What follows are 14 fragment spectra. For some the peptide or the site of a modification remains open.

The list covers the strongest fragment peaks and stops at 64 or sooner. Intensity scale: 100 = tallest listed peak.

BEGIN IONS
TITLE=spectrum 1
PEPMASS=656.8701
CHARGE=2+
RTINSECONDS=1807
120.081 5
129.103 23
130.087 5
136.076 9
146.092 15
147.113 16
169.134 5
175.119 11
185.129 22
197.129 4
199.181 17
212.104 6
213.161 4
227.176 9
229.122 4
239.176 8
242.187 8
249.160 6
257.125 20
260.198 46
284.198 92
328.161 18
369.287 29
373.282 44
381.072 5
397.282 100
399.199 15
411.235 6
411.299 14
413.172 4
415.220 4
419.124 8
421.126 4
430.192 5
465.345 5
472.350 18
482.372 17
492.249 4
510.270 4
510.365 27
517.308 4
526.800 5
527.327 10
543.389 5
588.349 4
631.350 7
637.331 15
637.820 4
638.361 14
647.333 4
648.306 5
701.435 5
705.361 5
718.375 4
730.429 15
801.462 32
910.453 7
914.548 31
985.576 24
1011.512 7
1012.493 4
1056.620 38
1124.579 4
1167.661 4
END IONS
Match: (+57.02)-AQAALAVNISAAR
Estimated confidence: 0.70
Matched peaks:
ion	m/z
y1	175.119
y5	517.308
y6	631.350
y7	730.429
y8	801.462
y9	914.548
y10	985.576
y11	1056.620
b2	257.125
b3	328.161
b4	399.199
y12-NH3	1167.661
LAV internal	284.198

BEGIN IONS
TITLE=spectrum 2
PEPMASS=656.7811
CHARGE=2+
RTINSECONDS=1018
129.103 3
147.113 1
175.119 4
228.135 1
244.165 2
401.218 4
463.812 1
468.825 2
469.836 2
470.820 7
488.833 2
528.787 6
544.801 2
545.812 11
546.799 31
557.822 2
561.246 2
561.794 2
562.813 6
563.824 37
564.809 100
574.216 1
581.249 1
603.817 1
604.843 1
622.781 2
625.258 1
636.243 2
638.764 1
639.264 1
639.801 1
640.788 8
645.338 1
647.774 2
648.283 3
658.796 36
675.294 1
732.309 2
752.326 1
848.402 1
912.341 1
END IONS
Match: INISEGNC(+57.02)PER with an aluminium ion in place of three protons (+23.958 Da); the site is not settled
Estimated confidence: 0.40
Matched peaks:
ion	m/z
y1	175.119
y3	401.218
y4	561.246
y5	675.294
y6	732.309
b2	228.135
b5	581.249
b7	752.326
b8	912.341
precursor-H2O^2	647.774

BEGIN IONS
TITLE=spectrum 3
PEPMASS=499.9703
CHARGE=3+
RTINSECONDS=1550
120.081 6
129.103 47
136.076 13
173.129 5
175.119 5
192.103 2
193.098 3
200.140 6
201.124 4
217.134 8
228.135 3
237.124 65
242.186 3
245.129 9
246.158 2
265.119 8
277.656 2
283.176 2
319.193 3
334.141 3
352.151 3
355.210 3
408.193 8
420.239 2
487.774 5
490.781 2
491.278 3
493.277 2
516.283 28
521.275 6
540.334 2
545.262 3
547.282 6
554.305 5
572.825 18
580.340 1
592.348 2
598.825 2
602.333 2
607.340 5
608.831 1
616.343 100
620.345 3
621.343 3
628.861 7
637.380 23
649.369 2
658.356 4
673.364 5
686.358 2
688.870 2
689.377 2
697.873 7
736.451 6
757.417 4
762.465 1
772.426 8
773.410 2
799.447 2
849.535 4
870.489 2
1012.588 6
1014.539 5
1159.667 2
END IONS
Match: LKPFYLVPK(+57.02)HAK
Estimated confidence: 0.70
Matched peaks:
ion	m/z
y3	355.210
y4	540.334
y5	637.380
y5^2	319.193
y6	736.451
y7	849.535
y8	1012.588
y9	1159.667
y9^2	580.340
y10^2	628.861
b2	242.186
b5	649.369
b6	762.465
y1-H2O	129.103
y2-H2O	200.140
y2-NH3	201.124
y5-NH3	620.345
imm(F)	120.081
imm(Y)	136.076

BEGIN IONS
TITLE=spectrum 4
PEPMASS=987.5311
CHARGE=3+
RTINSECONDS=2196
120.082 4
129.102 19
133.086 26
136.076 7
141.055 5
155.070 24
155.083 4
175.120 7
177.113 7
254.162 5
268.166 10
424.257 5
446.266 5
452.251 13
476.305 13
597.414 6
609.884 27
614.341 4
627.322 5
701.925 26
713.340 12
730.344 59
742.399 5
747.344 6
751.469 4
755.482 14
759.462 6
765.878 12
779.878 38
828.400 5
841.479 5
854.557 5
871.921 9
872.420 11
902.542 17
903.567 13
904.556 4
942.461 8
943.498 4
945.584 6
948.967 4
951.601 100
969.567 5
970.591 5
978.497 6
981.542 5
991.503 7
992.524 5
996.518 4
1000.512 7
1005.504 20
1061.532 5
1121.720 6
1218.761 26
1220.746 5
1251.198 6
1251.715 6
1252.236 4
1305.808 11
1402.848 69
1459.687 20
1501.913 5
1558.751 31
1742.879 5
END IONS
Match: C(+39.99)STKPRPPPGPWDVPSPGLPVSAPILVR
Estimated confidence: 0.70
Matched peaks:
ion	m/z
y1	175.120
y5	597.414
y7	755.482
y8	854.557
y9	951.601
y9^2	476.305
y11	1121.720
y12	1218.761
y12^2	609.884
y13	1305.808
y14	1402.848
y14^2	701.925
y15	1501.913
y15^2	751.469
y24^2	1251.198
b6	713.340
b10	1061.532
b13	1459.687
b13^2	730.344
b14	1558.751
b14^2	779.878
b15^2	828.400
b16^2	871.921
b18^2	948.967
b19^2	1005.504
precursor-H2O^3	981.542
PG internal	155.083
PR internal	254.162
PGL internal	268.166
PSPGL internal	452.251
b16^2 isotope	872.420

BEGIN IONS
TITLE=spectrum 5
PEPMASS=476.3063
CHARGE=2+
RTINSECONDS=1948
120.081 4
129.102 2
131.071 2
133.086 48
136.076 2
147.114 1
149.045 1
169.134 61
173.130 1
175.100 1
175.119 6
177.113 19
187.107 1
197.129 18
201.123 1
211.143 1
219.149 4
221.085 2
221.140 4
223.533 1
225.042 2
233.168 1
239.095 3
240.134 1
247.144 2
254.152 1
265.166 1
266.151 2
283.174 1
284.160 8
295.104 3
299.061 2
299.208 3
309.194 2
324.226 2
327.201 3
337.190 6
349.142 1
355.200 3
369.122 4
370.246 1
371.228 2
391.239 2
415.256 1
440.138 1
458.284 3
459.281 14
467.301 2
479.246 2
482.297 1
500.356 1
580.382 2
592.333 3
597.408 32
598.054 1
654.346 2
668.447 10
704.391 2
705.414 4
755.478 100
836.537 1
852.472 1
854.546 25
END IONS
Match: PVSAPILVR
Estimated confidence: 0.99
Theoretical neutral mass: 950.5913 Da
Specificity: one end was not made by the enzyme
Matched peaks:
ion	m/z
y1	175.119
y4	500.356
y5	597.408
y5^2	299.208
y6	668.447
y7	755.478
y8	854.546
b2	197.129
b3	284.160
b4	355.200
y3-NH3	370.246
y5-NH3	580.382
y8-H2O	836.537
b3-H2O	266.151
b4-H2O	337.190
a2	169.134
a4	327.201
precursor-H2O^2	467.301
VS internal	187.107
PI internal	211.143
PIL internal	324.226

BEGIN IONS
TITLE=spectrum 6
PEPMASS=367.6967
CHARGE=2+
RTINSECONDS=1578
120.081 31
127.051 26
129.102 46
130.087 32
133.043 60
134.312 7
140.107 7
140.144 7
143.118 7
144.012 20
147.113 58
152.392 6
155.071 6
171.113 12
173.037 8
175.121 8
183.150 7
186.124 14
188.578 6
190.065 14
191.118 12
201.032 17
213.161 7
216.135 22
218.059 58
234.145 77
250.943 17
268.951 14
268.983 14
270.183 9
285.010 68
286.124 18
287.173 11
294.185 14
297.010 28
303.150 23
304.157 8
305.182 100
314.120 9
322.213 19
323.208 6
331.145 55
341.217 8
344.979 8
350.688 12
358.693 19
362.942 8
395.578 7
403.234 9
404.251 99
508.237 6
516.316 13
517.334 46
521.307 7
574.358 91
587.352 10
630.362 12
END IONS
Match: C(+57.02)GIVASK
Estimated confidence: 0.99
Theoretical neutral mass: 733.3793 Da
Specificity: one end was not made by the enzyme
Matched peaks:
ion	m/z
y1	147.113
y2	234.145
y3	305.182
y4	404.251
y5	517.334
y6	574.358
b2	218.059
b3	331.145
y1-H2O	129.102
y1-NH3	130.087
y2-H2O	216.135
y3-H2O	287.173
a1	133.043
a2	190.065
a3	303.150
precursor-H2O^2	358.693
GI-CO internal	143.118
GI internal	171.113
IV internal	213.161
GIV internal	270.183
GIVA internal	341.217

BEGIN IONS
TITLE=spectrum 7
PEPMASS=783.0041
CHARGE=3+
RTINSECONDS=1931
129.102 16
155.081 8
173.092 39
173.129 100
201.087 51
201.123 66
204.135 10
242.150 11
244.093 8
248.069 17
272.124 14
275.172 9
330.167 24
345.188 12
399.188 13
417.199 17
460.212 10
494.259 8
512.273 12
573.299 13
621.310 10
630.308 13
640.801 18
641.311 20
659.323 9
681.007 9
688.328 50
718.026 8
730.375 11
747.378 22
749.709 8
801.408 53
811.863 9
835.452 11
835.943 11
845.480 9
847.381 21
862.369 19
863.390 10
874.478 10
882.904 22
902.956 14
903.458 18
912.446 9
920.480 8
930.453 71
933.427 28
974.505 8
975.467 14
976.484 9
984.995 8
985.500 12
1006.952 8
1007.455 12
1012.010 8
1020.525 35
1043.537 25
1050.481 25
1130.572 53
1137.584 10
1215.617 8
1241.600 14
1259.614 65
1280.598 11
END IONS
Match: SC(+57.02)SFTAAC(+57.02)C(+57.02)SH(+57.02)FSSVLAQNR
Estimated confidence: 0.40
Matched peaks:
ion	m/z
y8	874.478
y10	1215.617
y13^2	811.863
y14^2	847.381
y15^2	882.904
y16^2	933.427
y17^2	1006.952
y18^2	1050.481
b2	248.069
y17^2 isotope	1007.455

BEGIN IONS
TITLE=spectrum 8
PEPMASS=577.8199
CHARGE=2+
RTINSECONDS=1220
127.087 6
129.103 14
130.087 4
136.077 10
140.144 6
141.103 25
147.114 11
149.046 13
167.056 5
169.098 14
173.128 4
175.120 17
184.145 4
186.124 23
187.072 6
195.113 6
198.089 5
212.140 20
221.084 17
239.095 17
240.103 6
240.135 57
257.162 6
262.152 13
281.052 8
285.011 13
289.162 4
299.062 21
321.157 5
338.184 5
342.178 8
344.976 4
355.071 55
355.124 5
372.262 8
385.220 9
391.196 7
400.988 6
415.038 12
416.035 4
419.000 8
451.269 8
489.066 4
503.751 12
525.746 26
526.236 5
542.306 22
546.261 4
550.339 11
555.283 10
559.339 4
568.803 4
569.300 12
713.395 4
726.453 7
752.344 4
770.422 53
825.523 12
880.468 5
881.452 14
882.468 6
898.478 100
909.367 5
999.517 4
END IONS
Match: AK(+57.02)QGYVIYR
Estimated confidence: 0.70
Close rivals: (+57.02)-AKQGYVIYR (prob. 0.05)
The fragments leave the site open.
Matched peaks, assuming the first:
ion	m/z
y1	175.120
y2	338.184
y3	451.269
y4	550.339
y5	713.395
y6	770.422
y7	898.478
y8^2	542.306
b2	257.162
b3	385.220
y2-NH3	321.157
y7-NH3	881.452
b2-NH3	240.135
imm(Y)	136.077

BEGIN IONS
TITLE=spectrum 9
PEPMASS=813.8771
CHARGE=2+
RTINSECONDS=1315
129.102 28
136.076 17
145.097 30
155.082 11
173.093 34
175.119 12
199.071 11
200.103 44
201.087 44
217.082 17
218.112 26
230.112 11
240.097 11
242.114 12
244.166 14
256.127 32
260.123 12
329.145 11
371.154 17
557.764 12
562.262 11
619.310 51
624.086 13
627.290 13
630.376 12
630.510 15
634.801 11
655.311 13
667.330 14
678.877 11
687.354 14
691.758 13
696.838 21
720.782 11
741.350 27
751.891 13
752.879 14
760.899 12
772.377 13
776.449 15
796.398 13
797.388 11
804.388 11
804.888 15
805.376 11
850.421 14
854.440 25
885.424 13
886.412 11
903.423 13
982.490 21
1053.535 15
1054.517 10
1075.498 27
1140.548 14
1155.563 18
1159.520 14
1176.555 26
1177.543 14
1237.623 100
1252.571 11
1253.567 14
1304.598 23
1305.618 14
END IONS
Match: TASEPSAQLSYASTGR as its M+1 isotope
Estimated confidence: 0.70
Matched peaks:
ion	m/z
y1	175.119
y7	741.350
y8	854.440
y9	982.490
y10	1053.535
y11	1140.548
y12	1237.623
y12^2	619.310
b2	173.093
b3	260.123
b9	885.424
y11-NH3^2	562.262
b2-H2O	155.082
b3-H2O	242.114
b4-H2O	371.154
a2	145.097
precursor-H2O^2	804.388
precursor-NH3^2	804.888
PSA internal	256.127
imm(Y)	136.076

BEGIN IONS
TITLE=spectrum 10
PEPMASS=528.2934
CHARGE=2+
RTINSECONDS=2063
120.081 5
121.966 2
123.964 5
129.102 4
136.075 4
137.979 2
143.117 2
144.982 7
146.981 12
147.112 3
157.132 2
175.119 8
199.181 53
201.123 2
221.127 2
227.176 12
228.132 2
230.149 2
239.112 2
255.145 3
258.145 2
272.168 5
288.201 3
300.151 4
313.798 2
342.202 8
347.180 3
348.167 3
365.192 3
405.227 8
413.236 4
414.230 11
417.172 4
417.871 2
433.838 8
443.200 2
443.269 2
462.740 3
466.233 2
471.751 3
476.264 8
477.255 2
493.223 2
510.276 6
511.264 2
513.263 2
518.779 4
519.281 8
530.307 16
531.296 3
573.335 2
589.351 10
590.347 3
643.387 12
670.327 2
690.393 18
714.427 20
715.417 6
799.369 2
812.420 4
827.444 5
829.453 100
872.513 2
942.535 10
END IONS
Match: NLHTKWQK as its M+1 isotope
Estimated confidence: 0.95
Theoretical neutral mass: 1053.5720 Da
Matched peaks:
ion	m/z
y1	147.112
y4	589.351
y5	690.393
y6	827.444
y6^2	414.230
b2	228.132
b3	365.192
b4	466.233
y1-H2O	129.102
y2-NH3	258.145
y6-H2O^2	405.227
b3-H2O	347.180
b3-NH3	348.167
precursor-H2O^2	518.779
precursor-NH3^2	519.281

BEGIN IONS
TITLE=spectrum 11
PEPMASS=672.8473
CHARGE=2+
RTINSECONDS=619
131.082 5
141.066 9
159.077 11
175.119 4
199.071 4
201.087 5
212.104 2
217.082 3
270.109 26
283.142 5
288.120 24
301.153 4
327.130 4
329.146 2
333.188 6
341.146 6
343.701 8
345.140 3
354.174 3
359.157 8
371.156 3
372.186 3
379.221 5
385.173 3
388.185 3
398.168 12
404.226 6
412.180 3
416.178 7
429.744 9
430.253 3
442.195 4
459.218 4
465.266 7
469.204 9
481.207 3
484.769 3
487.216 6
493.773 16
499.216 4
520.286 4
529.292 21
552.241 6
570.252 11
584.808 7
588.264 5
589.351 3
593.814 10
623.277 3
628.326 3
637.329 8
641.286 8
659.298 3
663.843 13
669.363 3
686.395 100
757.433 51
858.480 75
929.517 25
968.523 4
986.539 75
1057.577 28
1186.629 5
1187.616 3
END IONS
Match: ASEAGATAPK(+57.02)ASAR
Estimated confidence: 0.75
Matched peaks:
ion	m/z
y1	175.119
y3	333.188
y4	404.226
y6	686.395
y7	757.433
y7^2	379.221
y8	858.480
y8^2	429.744
y9	929.517
y9^2	465.266
y10	986.539
y10^2	493.773
y11	1057.577
y11^2	529.292
y12	1186.629
y12^2	593.814
y13^2	637.329
b2	159.077
b3	288.120
b4	359.157
b5	416.178
b6	487.216
b7	588.264
b8	659.298
y6-NH3	669.363
y10-H2O	968.523
y10-H2O^2	484.769
y11-H2O^2	520.286
y12-H2O^2	584.808
y13-H2O^2	628.326
b2-H2O	141.066
b3-H2O	270.109
b4-H2O	341.146
b5-H2O	398.168
b6-H2O	469.204
b7-H2O	570.252
b8-H2O	641.286
a2	131.082
a5	388.185
a6	459.218
precursor-H2O^2	663.843
SE-H2O internal	199.071
EA internal	201.087
SE internal	217.082
AGAT internal	301.153
EAGA internal	329.146
SEAG internal	345.140

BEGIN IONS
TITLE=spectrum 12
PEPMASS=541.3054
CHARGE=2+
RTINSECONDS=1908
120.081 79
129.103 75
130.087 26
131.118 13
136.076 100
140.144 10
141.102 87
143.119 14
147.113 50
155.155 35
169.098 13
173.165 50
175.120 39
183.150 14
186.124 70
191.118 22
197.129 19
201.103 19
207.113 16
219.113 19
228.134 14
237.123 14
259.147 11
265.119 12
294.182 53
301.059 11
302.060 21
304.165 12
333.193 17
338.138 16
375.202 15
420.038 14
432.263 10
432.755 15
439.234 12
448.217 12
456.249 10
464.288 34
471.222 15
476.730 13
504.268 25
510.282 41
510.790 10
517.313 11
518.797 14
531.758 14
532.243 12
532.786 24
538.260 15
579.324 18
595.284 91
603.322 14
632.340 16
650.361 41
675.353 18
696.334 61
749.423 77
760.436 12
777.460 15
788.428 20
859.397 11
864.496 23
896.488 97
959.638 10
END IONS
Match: (+57.02)-KFVADGIFK
Estimated confidence: 0.50
Close rivals: K(+57.02)FVADGIFK (prob. 0.40)
The fragments leave the site open.
Matched peaks, assuming the first:
ion	m/z
y1	147.113
y2	294.182
y4	464.288
y5	579.324
y6	650.361
y7	749.423
y8	896.488
b1	186.124
b2	333.193
b3	432.263
b6	675.353
b7	788.428
y1-H2O	129.103
y1-NH3	130.087
y6-H2O	632.340
a7	760.436
precursor-NH3^2	532.786
imm(F)	120.081

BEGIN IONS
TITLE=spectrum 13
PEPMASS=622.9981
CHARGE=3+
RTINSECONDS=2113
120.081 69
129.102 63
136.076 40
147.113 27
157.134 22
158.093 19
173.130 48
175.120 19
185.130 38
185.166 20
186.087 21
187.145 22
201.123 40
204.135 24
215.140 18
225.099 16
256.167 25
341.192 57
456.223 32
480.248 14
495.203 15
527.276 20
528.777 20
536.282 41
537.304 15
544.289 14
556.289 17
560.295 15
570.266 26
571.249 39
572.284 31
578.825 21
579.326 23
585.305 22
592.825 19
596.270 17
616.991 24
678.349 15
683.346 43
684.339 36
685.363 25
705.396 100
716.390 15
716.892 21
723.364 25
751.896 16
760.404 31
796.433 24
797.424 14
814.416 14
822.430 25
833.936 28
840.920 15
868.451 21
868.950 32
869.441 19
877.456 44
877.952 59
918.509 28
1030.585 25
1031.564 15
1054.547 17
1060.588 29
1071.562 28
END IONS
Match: LSFSHIEKEILNN(+0.98)HGK
Estimated confidence: 0.95
Theoretical neutral mass: 1865.9636 Da
Matched peaks:
ion	m/z
y1	147.113
y2	204.135
y3	341.192
y4	456.223
y5	570.266
y6	683.346
y7	796.433
y12^2	716.892
y13^2	760.404
y14^2	833.936
y14^3	556.289
y15^2	877.456
y15^3	585.305
b2	201.123
b5	572.284
b6	685.363
b7	814.416
b9	1071.562
b9^2	536.282
b10^2	592.825
y1-H2O	129.102
y13-NH3^2	751.896
y15-H2O^2	868.451
y15-NH3^2	868.950
b9-NH3	1054.547
b9-H2O^2	527.276
a2	173.130
a5	544.289
precursor-H2O^3	616.991
SH internal	225.099
imm(F)	120.081
y15^2 isotope	877.952

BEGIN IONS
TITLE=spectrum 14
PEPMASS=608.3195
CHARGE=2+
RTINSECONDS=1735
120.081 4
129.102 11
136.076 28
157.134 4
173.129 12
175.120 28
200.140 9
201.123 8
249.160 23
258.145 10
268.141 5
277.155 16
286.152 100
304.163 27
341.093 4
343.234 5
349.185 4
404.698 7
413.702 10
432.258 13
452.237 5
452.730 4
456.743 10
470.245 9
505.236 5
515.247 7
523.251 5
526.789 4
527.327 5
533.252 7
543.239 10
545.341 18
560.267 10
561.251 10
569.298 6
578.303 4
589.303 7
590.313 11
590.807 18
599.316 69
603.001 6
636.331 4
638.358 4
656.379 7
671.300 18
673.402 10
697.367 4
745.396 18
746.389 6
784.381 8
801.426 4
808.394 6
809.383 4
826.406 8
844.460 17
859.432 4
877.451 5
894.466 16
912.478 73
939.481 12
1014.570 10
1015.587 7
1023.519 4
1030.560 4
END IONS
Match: YLLEQLKER and an aluminium ion in place of three protons (+23.958 Da), position not fixed by the fragments
Estimated confidence: 0.90
Matched peaks:
ion	m/z
y1	175.120
y2	304.163
y3	432.258
y4	545.341
y5	673.402
y6	826.406
y6^2	413.702
y7	939.481
y7^2	470.245
y8^2	526.789
b2	277.155
b4	543.239
b5	671.300
b6	784.381
b7	912.478
b7^2	456.743
y2-H2O	286.152
y4-H2O	527.327
y5-NH3	656.379
y6-H2O	808.394
y6-NH3	809.383
y6-H2O^2	404.698
b7-H2O	894.466
b8-H2O	1023.519
a2	249.160
a4	515.247
precursor-H2O^2	599.316
KE internal	258.145
imm(Y)	136.076

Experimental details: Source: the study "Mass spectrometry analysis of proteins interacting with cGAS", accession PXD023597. Sample organism: Homo sapiens. Sample details: strain: HEK293A; material: cell lysate immunoprecipitate; extract: S-protein agarose pull-down, SDS-PAGE gel slices, trypsin digest. The digestion used trypsin. Instrument used: LTQ Orbitrap Elite. Fragmentation used: HCD.